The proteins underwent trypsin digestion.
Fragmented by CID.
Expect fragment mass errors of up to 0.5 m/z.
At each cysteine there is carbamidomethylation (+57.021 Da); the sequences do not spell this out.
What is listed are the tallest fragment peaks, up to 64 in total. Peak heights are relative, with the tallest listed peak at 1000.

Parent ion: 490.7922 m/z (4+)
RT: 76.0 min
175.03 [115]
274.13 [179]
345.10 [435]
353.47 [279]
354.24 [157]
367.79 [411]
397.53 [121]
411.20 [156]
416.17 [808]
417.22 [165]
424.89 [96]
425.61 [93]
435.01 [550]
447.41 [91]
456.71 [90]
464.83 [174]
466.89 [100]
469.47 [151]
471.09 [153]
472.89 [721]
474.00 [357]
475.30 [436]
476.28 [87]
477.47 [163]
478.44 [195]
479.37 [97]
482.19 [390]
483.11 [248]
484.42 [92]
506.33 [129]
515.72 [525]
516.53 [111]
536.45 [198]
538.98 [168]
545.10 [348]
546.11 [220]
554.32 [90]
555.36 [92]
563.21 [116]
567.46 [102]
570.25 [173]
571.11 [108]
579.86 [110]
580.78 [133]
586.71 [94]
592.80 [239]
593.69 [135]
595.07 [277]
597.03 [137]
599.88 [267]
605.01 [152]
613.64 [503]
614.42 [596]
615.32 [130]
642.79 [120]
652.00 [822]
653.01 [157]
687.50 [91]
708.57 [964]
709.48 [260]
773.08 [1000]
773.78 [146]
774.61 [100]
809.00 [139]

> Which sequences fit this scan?
YGRLPFSIRVLLEAAVR (99%)

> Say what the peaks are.
175.03 = y1+, 274.13 = y2+, 345.10 = y3+, 367.79 = b6++, 411.20 = b7++, 416.17 = y4+, 417.22 = y4+ 13C, 435.01 = b11+++, 472.89 = b12+++, 515.72 = b13+++, 545.10 = y5+, 570.25 = y10++ or b5-NH3+, 613.64 = y11++, 652.00 = b11++, 687.50 = y12++, 708.57 = b12++, 773.08 = b13++